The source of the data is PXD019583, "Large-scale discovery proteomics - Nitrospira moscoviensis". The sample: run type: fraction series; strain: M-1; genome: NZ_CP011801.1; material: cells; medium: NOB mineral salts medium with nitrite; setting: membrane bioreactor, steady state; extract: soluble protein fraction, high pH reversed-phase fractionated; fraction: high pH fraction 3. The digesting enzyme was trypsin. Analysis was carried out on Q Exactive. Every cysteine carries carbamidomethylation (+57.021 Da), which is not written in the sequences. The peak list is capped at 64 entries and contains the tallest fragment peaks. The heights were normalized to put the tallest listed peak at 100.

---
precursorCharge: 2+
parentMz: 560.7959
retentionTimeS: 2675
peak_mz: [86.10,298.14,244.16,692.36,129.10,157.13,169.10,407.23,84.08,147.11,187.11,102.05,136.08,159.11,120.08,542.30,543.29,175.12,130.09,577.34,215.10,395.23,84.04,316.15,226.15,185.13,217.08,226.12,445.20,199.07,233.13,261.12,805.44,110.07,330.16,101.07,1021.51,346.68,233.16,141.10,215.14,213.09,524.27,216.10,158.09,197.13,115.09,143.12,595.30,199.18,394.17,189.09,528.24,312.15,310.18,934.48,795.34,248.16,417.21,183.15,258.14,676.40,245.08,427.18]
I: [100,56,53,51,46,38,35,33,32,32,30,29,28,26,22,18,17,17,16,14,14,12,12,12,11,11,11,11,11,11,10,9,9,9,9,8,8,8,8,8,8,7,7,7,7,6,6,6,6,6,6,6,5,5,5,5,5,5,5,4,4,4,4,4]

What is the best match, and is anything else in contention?
1) VSELPAEFTK | secure

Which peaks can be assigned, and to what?
147.11 -> y1 | 248.16 -> y2 | 395.23 -> y3 | 524.27 -> y4 | 595.30 -> y5 | 692.36 -> y6 | 346.68 -> y6++ | 805.44 -> y7 | 934.48 -> y8 | 1021.51 -> y9 | 187.11 -> b2 | 316.15 -> b3 | 129.10 -> y1-H2O | 130.09 -> y1-NH3 | 169.10 -> b2-H2O | 298.14 -> b3-H2O | 159.11 -> a2 | 189.09 -> int(SE-CO) | 199.07 -> int(SE-H2O) | 217.08 -> int(SE) | 312.15 -> int(SEL-H2O) | 330.16 -> int(SEL) | 445.20 -> int(PAEF) | 84.04 -> Imm-E-H2O | 84.08 -> Imm-K-NH3 | 86.10 -> Imm-L/I | 102.05 -> Imm-E | 120.08 -> Imm-F

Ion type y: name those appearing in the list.
y1, y2, y3, y4, y5, y6, y7, y8 and y9.

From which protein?
Uncharacterized protein (NITMOv2_2944, A0A0K2GEQ7), residues 165 to 174.

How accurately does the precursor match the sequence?
We calculate m/z 560.7979, so the error is -3.5 ppm.

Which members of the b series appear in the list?
b2 and b3.